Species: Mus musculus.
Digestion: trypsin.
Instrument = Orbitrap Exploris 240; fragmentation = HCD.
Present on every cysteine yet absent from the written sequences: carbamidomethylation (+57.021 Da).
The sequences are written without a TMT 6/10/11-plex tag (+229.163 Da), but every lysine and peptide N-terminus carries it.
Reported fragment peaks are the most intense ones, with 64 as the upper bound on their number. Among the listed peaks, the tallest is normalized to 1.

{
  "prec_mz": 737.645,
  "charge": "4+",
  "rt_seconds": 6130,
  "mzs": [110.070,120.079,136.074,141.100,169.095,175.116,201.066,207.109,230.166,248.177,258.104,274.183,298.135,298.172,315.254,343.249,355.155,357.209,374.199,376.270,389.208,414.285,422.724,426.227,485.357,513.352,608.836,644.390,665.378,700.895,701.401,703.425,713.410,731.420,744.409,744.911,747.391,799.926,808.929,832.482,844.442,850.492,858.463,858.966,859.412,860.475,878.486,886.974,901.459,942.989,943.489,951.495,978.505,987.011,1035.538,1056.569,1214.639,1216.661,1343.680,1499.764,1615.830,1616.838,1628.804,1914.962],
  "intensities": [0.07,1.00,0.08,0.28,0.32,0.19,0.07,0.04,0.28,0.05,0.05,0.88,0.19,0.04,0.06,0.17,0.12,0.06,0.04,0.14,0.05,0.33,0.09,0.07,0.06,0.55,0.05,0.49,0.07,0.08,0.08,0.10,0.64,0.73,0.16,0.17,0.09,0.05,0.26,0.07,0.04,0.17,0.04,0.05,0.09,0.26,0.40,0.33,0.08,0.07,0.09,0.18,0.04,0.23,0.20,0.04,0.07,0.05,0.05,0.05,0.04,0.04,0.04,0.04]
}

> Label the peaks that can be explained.
175.116,y(1) +R
274.183,y(2) +V
389.208,y(3) +D
859.412,y(7)
1216.661,y(8) +K
608.836,y(8) 2+
665.378,y(9) 2+ +I
700.895,y(10) 2+ +A
744.409,y(11) 2+ +S
808.929,y(12) 2+ +E
858.463,y(13) 2+ +V
886.974,y(14) 2+ +G
951.495,y(15) 2+ +E
987.011,y(16) 2+ +A
1035.538,y(17) 2+ +P
343.249,b(1) +I
414.285,b(2) +A
513.352,b(3) +V
644.390,b(4) +M
731.420,b(5) +S
878.486,b(6) +F
799.926,y(12)-H2O 2+
942.989,y(15)-NH3 2+
978.505,y(16)-NH3 2+
713.410,b(5)-H2O
860.475,b(6)-H2O
315.254,a(1)
485.357,a(3)
703.425,a(5)
850.492,a(6)
141.100,int PA-CO
169.095,int PA
258.104,int AEG
298.135,int PAE
355.155,int PAEG
120.079,Imm-F
230.166,intact tag
701.401,y(10) 2+ iso1
744.911,y(11) 2+ iso1
858.966,y(13) 2+ iso1
943.489,y(15)-NH3 2+ iso1

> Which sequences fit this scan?
IAVMSFPAEGVESAIKNNIEDVR
Confidence: confident

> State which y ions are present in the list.
y1, y2, y3, y7, y8, y9, y10, y11, y12, y13, y14, y15, y16 and y17.